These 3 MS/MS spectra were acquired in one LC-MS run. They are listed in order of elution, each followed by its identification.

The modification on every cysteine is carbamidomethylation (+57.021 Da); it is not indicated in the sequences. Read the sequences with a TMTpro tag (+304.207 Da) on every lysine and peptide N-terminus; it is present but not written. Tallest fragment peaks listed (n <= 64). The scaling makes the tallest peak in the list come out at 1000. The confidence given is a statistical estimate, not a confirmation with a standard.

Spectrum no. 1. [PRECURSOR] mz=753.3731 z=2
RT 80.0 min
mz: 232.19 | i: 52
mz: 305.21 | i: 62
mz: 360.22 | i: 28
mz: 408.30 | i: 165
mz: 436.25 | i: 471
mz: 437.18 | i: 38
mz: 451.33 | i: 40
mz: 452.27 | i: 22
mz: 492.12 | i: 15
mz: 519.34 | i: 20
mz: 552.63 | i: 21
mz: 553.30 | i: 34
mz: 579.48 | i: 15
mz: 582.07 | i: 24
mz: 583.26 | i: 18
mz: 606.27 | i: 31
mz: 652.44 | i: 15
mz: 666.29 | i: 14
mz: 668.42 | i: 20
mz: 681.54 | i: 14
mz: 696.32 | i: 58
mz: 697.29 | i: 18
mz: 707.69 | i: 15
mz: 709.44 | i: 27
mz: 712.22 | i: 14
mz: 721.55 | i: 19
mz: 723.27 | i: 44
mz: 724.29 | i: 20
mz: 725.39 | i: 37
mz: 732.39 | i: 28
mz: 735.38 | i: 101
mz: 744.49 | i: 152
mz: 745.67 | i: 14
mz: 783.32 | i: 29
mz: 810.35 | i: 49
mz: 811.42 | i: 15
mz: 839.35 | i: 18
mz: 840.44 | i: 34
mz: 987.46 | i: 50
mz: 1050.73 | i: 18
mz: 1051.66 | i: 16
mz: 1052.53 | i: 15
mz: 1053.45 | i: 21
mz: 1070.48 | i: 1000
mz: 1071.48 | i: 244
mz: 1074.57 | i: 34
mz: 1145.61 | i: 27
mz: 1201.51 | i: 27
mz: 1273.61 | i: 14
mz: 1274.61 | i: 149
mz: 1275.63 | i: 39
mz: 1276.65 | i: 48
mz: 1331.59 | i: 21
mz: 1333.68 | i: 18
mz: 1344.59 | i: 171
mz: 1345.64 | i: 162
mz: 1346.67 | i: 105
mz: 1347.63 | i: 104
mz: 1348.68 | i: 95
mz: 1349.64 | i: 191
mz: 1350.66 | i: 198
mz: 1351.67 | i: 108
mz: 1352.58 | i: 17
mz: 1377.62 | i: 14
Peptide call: MPYSGFSAEGR [confident, 99%]
Formula: C60[13C]7H101N15[15N]2O20S
Order not fixed by the main ion series: P2-Y3
Peaks accounted for:
mz: 232.19 | i: 52 | assignment: y2
mz: 305.21 | i: 62 | assignment: unassigned
mz: 360.22 | i: 28 | assignment: unassigned
mz: 408.30 | i: 165 | assignment: a1
mz: 436.25 | i: 471 | assignment: b1
mz: 437.18 | i: 38 | assignment: b1 M+1
mz: 451.33 | i: 40 | assignment: unassigned
mz: 452.27 | i: 22 | assignment: unassigned
mz: 492.12 | i: 15 | assignment: unassigned
mz: 519.34 | i: 20 | assignment: y5
mz: 552.63 | i: 21 | assignment: unassigned
mz: 553.30 | i: 34 | assignment: unassigned
mz: 579.48 | i: 15 | assignment: unassigned
mz: 582.07 | i: 24 | assignment: unassigned
mz: 583.26 | i: 18 | assignment: unassigned
mz: 606.27 | i: 31 | assignment: unassigned
mz: 652.44 | i: 15 | assignment: unassigned
mz: 666.29 | i: 14 | assignment: unassigned
mz: 668.42 | i: 20 | assignment: a3
mz: 681.54 | i: 14 | assignment: unassigned
mz: 696.32 | i: 58 | assignment: b3
mz: 697.29 | i: 18 | assignment: b3 M+1
mz: 707.69 | i: 15 | assignment: unassigned
mz: 709.44 | i: 27 | assignment: unassigned
mz: 712.22 | i: 14 | assignment: unassigned
mz: 721.55 | i: 19 | assignment: unassigned
mz: 723.27 | i: 44 | assignment: y7
mz: 724.29 | i: 20 | assignment: y7 M+1
mz: 725.39 | i: 37 | assignment: unassigned
mz: 732.39 | i: 28 | assignment: unassigned
mz: 735.38 | i: 101 | assignment: unassigned
mz: 744.49 | i: 152 | assignment: p-H2O 2+
mz: 745.67 | i: 14 | assignment: unassigned
mz: 783.32 | i: 29 | assignment: b4
mz: 810.35 | i: 49 | assignment: y8
mz: 811.42 | i: 15 | assignment: y8 M+1
mz: 839.35 | i: 18 | assignment: unassigned
mz: 840.44 | i: 34 | assignment: b5
mz: 987.46 | i: 50 | assignment: b6
mz: 1050.73 | i: 18 | assignment: unassigned
mz: 1051.66 | i: 16 | assignment: unassigned
mz: 1052.53 | i: 15 | assignment: unassigned
mz: 1053.45 | i: 21 | assignment: y10-NH3
mz: 1070.48 | i: 1000 | assignment: y10
mz: 1071.48 | i: 244 | assignment: y10 M+1
mz: 1074.57 | i: 34 | assignment: b7
mz: 1145.61 | i: 27 | assignment: b8
mz: 1201.51 | i: 27 | assignment: unassigned
mz: 1273.61 | i: 14 | assignment: unassigned
mz: 1274.61 | i: 149 | assignment: b9
mz: 1275.63 | i: 39 | assignment: b9 M+1
mz: 1276.65 | i: 48 | assignment: unassigned
mz: 1331.59 | i: 21 | assignment: b10
mz: 1333.68 | i: 18 | assignment: unassigned
mz: 1344.59 | i: 171 | assignment: unassigned
mz: 1345.64 | i: 162 | assignment: unassigned
mz: 1346.67 | i: 105 | assignment: unassigned
mz: 1347.63 | i: 104 | assignment: unassigned
mz: 1348.68 | i: 95 | assignment: unassigned
mz: 1349.64 | i: 191 | assignment: unassigned
mz: 1350.66 | i: 198 | assignment: unassigned
mz: 1351.67 | i: 108 | assignment: unassigned
mz: 1352.58 | i: 17 | assignment: unassigned
mz: 1377.62 | i: 14 | assignment: unassigned

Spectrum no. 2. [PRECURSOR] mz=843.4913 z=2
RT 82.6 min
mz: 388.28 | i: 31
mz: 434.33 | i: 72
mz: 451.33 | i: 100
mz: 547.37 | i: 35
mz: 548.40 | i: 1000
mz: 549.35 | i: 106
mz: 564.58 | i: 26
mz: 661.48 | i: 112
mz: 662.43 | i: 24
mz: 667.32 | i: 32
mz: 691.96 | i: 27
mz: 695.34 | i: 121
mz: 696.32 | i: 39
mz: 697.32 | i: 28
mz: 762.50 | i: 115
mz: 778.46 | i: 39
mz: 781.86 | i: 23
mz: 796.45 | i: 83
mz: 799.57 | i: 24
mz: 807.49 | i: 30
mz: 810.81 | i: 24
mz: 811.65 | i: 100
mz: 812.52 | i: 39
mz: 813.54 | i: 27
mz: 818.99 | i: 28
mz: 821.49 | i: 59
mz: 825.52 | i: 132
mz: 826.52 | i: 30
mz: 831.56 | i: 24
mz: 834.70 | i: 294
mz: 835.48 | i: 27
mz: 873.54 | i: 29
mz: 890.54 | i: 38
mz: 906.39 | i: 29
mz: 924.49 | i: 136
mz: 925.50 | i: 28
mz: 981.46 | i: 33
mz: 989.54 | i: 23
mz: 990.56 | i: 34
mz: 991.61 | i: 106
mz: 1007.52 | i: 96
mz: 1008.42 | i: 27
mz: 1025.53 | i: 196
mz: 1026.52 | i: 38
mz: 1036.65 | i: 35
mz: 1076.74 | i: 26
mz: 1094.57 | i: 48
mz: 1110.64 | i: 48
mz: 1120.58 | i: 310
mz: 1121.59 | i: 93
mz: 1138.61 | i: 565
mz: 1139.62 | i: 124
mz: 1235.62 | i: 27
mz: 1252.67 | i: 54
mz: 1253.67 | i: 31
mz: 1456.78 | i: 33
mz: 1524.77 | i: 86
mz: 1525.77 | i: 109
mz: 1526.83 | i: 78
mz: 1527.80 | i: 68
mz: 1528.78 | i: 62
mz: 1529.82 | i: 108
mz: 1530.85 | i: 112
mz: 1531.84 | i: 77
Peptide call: ENFTQTLPK [confident, 99%]
Formula: C64[13C]14H126N14[15N]4O22
Order not fixed by the main ion series: N2-F3
Peaks accounted for:
mz: 388.28 | i: 31 | assignment: unassigned
mz: 434.33 | i: 72 | assignment: unassigned
mz: 451.33 | i: 100 | assignment: y1
mz: 547.37 | i: 35 | assignment: unassigned
mz: 548.40 | i: 1000 | assignment: y2
mz: 549.35 | i: 106 | assignment: y2 M+1
mz: 564.58 | i: 26 | assignment: unassigned
mz: 661.48 | i: 112 | assignment: y3
mz: 662.43 | i: 24 | assignment: y3 M+1
mz: 667.32 | i: 32 | assignment: a3
mz: 691.96 | i: 27 | assignment: unassigned
mz: 695.34 | i: 121 | assignment: b3
mz: 696.32 | i: 39 | assignment: b3 M+1
mz: 697.32 | i: 28 | assignment: unassigned
mz: 762.50 | i: 115 | assignment: y4
mz: 778.46 | i: 39 | assignment: b4-H2O
mz: 781.86 | i: 23 | assignment: unassigned
mz: 796.45 | i: 83 | assignment: b4
mz: 799.57 | i: 24 | assignment: unassigned
mz: 807.49 | i: 30 | assignment: unassigned
mz: 810.81 | i: 24 | assignment: unassigned
mz: 811.65 | i: 100 | assignment: unassigned
mz: 812.52 | i: 39 | assignment: unassigned
mz: 813.54 | i: 27 | assignment: unassigned
mz: 818.99 | i: 28 | assignment: unassigned
mz: 821.49 | i: 59 | assignment: unassigned
mz: 825.52 | i: 132 | assignment: unassigned
mz: 826.52 | i: 30 | assignment: unassigned
mz: 831.56 | i: 24 | assignment: unassigned
mz: 834.70 | i: 294 | assignment: p-H2O 2+
mz: 835.48 | i: 27 | assignment: unassigned
mz: 873.54 | i: 29 | assignment: y5-NH3
mz: 890.54 | i: 38 | assignment: y5
mz: 906.39 | i: 29 | assignment: b5-H2O
mz: 924.49 | i: 136 | assignment: b5
mz: 925.50 | i: 28 | assignment: b5 M+1
mz: 981.46 | i: 33 | assignment: unassigned
mz: 989.54 | i: 23 | assignment: unassigned
mz: 990.56 | i: 34 | assignment: unassigned
mz: 991.61 | i: 106 | assignment: y6
mz: 1007.52 | i: 96 | assignment: b6-H2O
mz: 1008.42 | i: 27 | assignment: unassigned
mz: 1025.53 | i: 196 | assignment: b6
mz: 1026.52 | i: 38 | assignment: b6 M+1
mz: 1036.65 | i: 35 | assignment: unassigned
mz: 1076.74 | i: 26 | assignment: unassigned
mz: 1094.57 | i: 48 | assignment: unassigned
mz: 1110.64 | i: 48 | assignment: a7
mz: 1120.58 | i: 310 | assignment: b7-H2O
mz: 1121.59 | i: 93 | assignment: unassigned
mz: 1138.61 | i: 565 | assignment: y7 or b7
mz: 1139.62 | i: 124 | assignment: unassigned
mz: 1235.62 | i: 27 | assignment: b8
mz: 1252.67 | i: 54 | assignment: y8
mz: 1253.67 | i: 31 | assignment: y8 M+1
mz: 1456.78 | i: 33 | assignment: unassigned
mz: 1524.77 | i: 86 | assignment: unassigned
mz: 1525.77 | i: 109 | assignment: unassigned
mz: 1526.83 | i: 78 | assignment: unassigned
mz: 1527.80 | i: 68 | assignment: unassigned
mz: 1528.78 | i: 62 | assignment: unassigned
mz: 1529.82 | i: 108 | assignment: unassigned
mz: 1530.85 | i: 112 | assignment: unassigned
mz: 1531.84 | i: 77 | assignment: unassigned

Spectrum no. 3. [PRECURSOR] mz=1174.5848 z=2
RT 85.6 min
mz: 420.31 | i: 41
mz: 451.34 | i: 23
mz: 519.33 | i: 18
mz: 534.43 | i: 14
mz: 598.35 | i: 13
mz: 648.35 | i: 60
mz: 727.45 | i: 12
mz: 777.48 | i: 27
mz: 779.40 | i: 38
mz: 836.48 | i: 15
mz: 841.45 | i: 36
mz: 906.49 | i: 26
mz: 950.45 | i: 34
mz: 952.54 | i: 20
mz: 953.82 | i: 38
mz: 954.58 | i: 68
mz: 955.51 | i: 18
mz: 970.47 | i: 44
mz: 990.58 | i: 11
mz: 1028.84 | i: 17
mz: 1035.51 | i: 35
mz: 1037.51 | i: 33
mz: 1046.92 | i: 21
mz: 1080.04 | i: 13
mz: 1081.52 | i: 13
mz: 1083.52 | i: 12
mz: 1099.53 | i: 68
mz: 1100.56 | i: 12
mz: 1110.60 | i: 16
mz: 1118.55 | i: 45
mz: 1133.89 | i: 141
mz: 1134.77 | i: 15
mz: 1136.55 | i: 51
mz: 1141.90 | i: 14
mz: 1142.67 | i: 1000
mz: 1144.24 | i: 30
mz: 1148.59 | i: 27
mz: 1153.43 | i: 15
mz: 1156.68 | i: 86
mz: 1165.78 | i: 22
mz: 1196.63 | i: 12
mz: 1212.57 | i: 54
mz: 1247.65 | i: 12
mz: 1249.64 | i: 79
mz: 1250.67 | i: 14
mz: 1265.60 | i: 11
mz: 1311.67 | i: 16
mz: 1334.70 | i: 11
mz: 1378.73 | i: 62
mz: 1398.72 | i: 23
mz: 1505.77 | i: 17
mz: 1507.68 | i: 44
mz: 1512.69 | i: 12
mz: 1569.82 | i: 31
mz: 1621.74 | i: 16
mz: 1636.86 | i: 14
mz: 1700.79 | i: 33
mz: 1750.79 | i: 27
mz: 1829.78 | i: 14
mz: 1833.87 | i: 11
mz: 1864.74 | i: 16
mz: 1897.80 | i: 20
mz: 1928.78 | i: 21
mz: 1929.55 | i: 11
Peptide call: DVEMGNSVIEENEM(+15.99)K [confident, 99%]
Formula: C85[13C]14H164N20[15N]4O36S2
Order not fixed by the main ion series: G5-N6
Peaks accounted for:
mz: 420.31 | i: 41 | assignment: b1
mz: 451.34 | i: 23 | assignment: y1
mz: 519.33 | i: 18 | assignment: b2
mz: 534.43 | i: 14 | assignment: unassigned
mz: 598.35 | i: 13 | assignment: y2
mz: 648.35 | i: 60 | assignment: b3
mz: 727.45 | i: 12 | assignment: unassigned
mz: 777.48 | i: 27 | assignment: unassigned
mz: 779.40 | i: 38 | assignment: b4
mz: 836.48 | i: 15 | assignment: unassigned
mz: 841.45 | i: 36 | assignment: y4
mz: 906.49 | i: 26 | assignment: y13-H2O 2+
mz: 950.45 | i: 34 | assignment: b6
mz: 952.54 | i: 20 | assignment: unassigned
mz: 953.82 | i: 38 | assignment: unassigned
mz: 954.58 | i: 68 | assignment: unassigned
mz: 955.51 | i: 18 | assignment: unassigned
mz: 970.47 | i: 44 | assignment: y5
mz: 990.58 | i: 11 | assignment: unassigned
mz: 1028.84 | i: 17 | assignment: unassigned
mz: 1035.51 | i: 35 | assignment: unassigned
mz: 1037.51 | i: 33 | assignment: b7
mz: 1046.92 | i: 21 | assignment: unassigned
mz: 1080.04 | i: 13 | assignment: unassigned
mz: 1081.52 | i: 13 | assignment: unassigned
mz: 1083.52 | i: 12 | assignment: unassigned
mz: 1099.53 | i: 68 | assignment: y6
mz: 1100.56 | i: 12 | assignment: y6 M+1
mz: 1110.60 | i: 16 | assignment: unassigned
mz: 1118.55 | i: 45 | assignment: b8-H2O
mz: 1133.89 | i: 141 | assignment: unassigned
mz: 1134.77 | i: 15 | assignment: unassigned
mz: 1136.55 | i: 51 | assignment: b8
mz: 1141.90 | i: 14 | assignment: unassigned
mz: 1142.67 | i: 1000 | assignment: unassigned
mz: 1144.24 | i: 30 | assignment: unassigned
mz: 1148.59 | i: 27 | assignment: unassigned
mz: 1153.43 | i: 15 | assignment: unassigned
mz: 1156.68 | i: 86 | assignment: unassigned
mz: 1165.78 | i: 22 | assignment: p-H2O 2+
mz: 1196.63 | i: 12 | assignment: unassigned
mz: 1212.57 | i: 54 | assignment: y7
mz: 1247.65 | i: 12 | assignment: unassigned
mz: 1249.64 | i: 79 | assignment: b9
mz: 1250.67 | i: 14 | assignment: b9 M+1
mz: 1265.60 | i: 11 | assignment: unassigned
mz: 1311.67 | i: 16 | assignment: unassigned
mz: 1334.70 | i: 11 | assignment: unassigned
mz: 1378.73 | i: 62 | assignment: b10
mz: 1398.72 | i: 23 | assignment: y9
mz: 1505.77 | i: 17 | assignment: unassigned
mz: 1507.68 | i: 44 | assignment: b11
mz: 1512.69 | i: 12 | assignment: unassigned
mz: 1569.82 | i: 31 | assignment: y11
mz: 1621.74 | i: 16 | assignment: b12
mz: 1636.86 | i: 14 | assignment: unassigned
mz: 1700.79 | i: 33 | assignment: y12
mz: 1750.79 | i: 27 | assignment: b13
mz: 1829.78 | i: 14 | assignment: unassigned
mz: 1833.87 | i: 11 | assignment: unassigned
mz: 1864.74 | i: 16 | assignment: unassigned
mz: 1897.80 | i: 20 | assignment: b14
mz: 1928.78 | i: 21 | assignment: y14
mz: 1929.55 | i: 11 | assignment: unassigned

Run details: Sampled organism(s): Rattus norvegicus. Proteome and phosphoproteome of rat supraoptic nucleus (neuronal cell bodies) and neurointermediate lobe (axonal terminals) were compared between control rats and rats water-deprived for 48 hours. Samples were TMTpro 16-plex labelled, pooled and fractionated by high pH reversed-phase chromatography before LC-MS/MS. Protease for the digest: trypsin. For these measurements the instrument was Orbitrap Fusion Lumos and fragmentation was done by CID. MS2 resolution: low (0.5 m/z tolerance).